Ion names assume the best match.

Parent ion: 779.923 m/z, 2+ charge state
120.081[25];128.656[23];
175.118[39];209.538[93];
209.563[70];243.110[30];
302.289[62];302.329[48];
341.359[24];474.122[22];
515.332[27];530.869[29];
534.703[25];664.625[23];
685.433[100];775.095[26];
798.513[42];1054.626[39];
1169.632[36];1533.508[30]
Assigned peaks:
120.081,imm(F)
175.118,y1
243.110,b3
515.332,y4
685.433,y6
798.513,y7
1054.626,y9
Suggested sequence: GANFDQQLGINIIR
Est. probability: 90%
Close rivals: -
Formula: C68H111N21O21; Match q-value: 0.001; Neutral mass: 1557.831 Da; Residues whose order the peaks leave open: G1-N3, F4-D5, G9-I10, N11-I13

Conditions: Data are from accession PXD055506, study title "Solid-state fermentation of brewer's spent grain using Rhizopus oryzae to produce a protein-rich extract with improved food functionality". The study's record names Hordeum vulgare and Rhizopus arrhizus. Conditions of this sample: treatment: solid-state fermentation with Rhizopus oryzae; material: brewer's spent grain. Protein cleavage by trypsin. How were the spectra acquired? On Q Exactive HF, using HCD.